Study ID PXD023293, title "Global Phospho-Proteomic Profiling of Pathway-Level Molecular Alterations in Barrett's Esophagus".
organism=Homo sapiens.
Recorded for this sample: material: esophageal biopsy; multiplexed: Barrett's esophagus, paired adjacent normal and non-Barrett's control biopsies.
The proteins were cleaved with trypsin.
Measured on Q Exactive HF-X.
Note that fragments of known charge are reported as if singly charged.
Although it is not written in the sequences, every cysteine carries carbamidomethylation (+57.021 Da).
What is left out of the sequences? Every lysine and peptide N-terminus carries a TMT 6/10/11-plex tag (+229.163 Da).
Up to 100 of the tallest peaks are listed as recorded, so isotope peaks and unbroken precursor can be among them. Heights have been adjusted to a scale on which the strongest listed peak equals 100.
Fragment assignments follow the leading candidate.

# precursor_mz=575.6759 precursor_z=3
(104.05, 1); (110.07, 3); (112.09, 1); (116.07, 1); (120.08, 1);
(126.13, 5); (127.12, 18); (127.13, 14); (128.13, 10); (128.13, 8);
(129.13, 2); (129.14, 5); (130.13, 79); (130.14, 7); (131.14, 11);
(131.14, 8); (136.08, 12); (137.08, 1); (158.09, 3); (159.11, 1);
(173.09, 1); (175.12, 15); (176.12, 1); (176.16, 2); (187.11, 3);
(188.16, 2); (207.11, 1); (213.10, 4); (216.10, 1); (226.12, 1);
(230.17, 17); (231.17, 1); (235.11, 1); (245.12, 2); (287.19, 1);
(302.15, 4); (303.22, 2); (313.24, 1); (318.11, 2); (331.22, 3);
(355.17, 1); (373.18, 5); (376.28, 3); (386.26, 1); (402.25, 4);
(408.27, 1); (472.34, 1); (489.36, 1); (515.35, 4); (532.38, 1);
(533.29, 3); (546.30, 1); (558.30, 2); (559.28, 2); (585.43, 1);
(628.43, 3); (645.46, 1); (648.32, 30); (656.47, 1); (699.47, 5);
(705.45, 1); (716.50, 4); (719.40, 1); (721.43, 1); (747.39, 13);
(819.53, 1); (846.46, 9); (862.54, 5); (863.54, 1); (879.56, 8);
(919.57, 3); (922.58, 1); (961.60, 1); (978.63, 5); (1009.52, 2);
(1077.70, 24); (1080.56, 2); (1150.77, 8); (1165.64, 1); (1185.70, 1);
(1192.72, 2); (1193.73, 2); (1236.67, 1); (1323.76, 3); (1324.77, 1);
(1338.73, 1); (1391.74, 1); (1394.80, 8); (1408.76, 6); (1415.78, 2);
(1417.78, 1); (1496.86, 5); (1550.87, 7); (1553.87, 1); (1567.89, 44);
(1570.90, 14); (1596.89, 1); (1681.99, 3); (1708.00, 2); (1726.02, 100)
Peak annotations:
175.12	y1 +R
532.38	y2 +K
645.46	y3 +L
716.50	y4 +A
879.56	y5 +Y
978.63	y6 +V
1077.70	y7 +V
1192.72	y8 +D
1323.76	y9 +M
1394.80	y10 +A
331.22	b1 +T
402.25	b2 +A
533.29	b3 +M
648.32	b4 +D
747.39	b5 +V
846.46	b6 +V
1009.52	b7 +Y
1080.56	b8 +A
158.09	y1-NH3
515.35	y2-NH3
628.43	y3-NH3
699.47	y4-NH3
862.54	y5-NH3
961.60	y6-NH3
303.22	a1
719.40	a5
207.11	internal YA-CO
235.11	internal YA
318.11	internal AMD
705.45	internal YALK
104.05	immonium M
112.09	immonium R-NH3
136.08	immonium Y
230.17	cleaved tag
126.13	tag reporter
127.12	tag reporter
127.13	tag reporter
128.13	tag reporter
128.13	tag reporter
129.13	tag reporter
129.14	tag reporter
130.13	tag reporter
130.14	tag reporter
131.14	tag reporter
131.14	tag reporter
137.08	immonium Y isotope
176.12	y1 isotope
231.17	cleaved tag isotope
863.54	y5-NH3 isotope
1193.73	y8 isotope
1324.77	y9 isotope
Interpretation: TAMDVVYALKR (high, 99%)
Mass error: -0.1 ppm
Explained intensity: 60%
Backbone bonds with an ion: 10 of 10
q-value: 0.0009
Protein: Histone H4 (H4C1, P62805)
Residues: 83-93
Protein's organism: Homo sapiens
Measured neutral mass: 1724.006 Da
Peptide ends: one end was not made by the enzyme
Residues whose order the peaks leave open: none